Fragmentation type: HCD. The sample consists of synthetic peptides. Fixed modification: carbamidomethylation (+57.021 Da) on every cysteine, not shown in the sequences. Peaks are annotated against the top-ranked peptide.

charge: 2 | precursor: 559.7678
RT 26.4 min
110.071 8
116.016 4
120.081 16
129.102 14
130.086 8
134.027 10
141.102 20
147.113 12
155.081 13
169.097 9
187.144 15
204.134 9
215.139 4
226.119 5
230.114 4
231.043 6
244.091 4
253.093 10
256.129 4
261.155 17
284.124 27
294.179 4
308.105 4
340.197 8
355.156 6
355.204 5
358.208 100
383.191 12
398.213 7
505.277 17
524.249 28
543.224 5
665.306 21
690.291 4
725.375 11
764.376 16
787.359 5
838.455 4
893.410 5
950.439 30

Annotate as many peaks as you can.
147.113: y1 +K
204.134: y2 +G
261.155: y3 +G
358.208: y4 +P
505.277: y5 +F
665.306: y6 +C
764.376: y7 +V
893.410: y8 +E
950.439: y9 +G
524.249: y10++ +P
169.097: b2 +AP
226.119: b3 +G
129.102: y1-H2O
130.086: y1-NH3
340.197: y4-H2O
141.102: a2
155.081: int. PG
284.124: int. PGE
308.105: int. CF
383.191: int. PGEV
543.224: int. PGEVC
690.291: int. PGEVCF
120.081: imm F

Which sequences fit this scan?
  APGEVCFPGGK (confidence 0.99)

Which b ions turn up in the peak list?
b2 and b3.

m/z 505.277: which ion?
For m/z 505.277, the assignment is y5: the last 5 residues (FPGGK), charge 1+.

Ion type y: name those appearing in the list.
y1, y2, y3, y4, y5, y6, y7, y8, y9 and y10.

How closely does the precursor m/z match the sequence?
The calculated value is m/z 559.7686, and the resulting error is -1.4 ppm.